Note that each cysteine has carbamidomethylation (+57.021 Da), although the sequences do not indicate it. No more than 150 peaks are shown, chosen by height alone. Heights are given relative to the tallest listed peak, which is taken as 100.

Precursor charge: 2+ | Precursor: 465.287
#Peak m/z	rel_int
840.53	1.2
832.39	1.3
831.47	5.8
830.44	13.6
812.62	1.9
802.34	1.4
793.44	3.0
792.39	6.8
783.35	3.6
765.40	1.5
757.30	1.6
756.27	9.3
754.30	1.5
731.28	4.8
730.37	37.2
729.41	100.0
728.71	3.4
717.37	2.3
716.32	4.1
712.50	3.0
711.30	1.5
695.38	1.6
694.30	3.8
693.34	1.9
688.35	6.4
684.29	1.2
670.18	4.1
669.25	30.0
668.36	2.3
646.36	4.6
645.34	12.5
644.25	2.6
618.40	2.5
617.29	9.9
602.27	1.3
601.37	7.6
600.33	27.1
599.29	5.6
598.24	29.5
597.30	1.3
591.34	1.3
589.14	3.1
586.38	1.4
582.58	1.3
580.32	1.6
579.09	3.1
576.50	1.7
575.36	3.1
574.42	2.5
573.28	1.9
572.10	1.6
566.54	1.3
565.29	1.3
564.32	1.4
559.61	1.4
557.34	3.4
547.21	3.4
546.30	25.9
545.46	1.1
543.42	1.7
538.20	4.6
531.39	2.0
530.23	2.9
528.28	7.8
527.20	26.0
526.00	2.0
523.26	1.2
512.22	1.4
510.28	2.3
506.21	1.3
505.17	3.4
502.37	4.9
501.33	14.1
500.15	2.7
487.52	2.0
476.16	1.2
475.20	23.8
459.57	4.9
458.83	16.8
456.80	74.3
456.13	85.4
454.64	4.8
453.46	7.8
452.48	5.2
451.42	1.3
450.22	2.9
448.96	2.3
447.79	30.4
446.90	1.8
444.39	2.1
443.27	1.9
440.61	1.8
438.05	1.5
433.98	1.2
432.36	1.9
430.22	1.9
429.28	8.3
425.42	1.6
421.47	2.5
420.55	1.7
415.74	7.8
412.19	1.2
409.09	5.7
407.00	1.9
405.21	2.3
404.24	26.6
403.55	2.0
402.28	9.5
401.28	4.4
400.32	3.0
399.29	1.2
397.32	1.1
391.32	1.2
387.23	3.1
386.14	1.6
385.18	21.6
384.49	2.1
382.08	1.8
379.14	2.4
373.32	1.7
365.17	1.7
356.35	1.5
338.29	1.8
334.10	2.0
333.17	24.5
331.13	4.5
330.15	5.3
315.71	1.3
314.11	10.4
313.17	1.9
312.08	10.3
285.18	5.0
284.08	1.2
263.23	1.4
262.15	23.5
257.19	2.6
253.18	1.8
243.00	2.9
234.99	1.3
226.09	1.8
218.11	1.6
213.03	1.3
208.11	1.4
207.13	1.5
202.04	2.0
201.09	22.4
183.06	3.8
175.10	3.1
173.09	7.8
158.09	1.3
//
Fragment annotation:
a2: 173.09
b2-H2O: 183.06
b2: 201.09
b3-H2O: 312.08
y3-NH3: 314.11
b3: 330.15
y4-NH3: 385.18
y4-NH3 13C: 386.14
y4: 402.28
b4: 429.28
b4 13C: 430.22
prec-H2O++: 456.13
y5: 501.33
y5 13C: 502.37
b5-H2O: 510.28
b5: 528.28
y6: 600.33
y6 13C: 601.37
b7-H2O: 694.30
b7-H2O 13C: 695.38
y7: 729.41
y7 13C: 730.37
b8: 783.35
y8: 830.44
y8 13C: 831.47
Putative peptide: VTEVVALAK [99%]
Mods: none
Elemental formula: C42H76N10O13
Matched intensity: 40%
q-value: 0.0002
From protein: 5-methyltetrahydropteroyltriglutamate--homocysteine S-methyltransferase (KP509_14G083200, A0A8T2TEU5)
Organism: Ceratopteris richardii
Order taken from the database: A6-A8

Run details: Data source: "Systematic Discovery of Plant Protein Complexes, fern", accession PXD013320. The specimen is from Ceratopteris richardii. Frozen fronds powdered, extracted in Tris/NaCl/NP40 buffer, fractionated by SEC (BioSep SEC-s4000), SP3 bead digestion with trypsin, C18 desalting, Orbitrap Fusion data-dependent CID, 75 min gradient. Sample conditions: run type: fraction series; material: frond extract; extract: native extract, size exclusion chromatography. Cleavage enzyme: trypsin. Instrument | Orbitrap Fusion. Fragment tolerance: 0.5 m/z.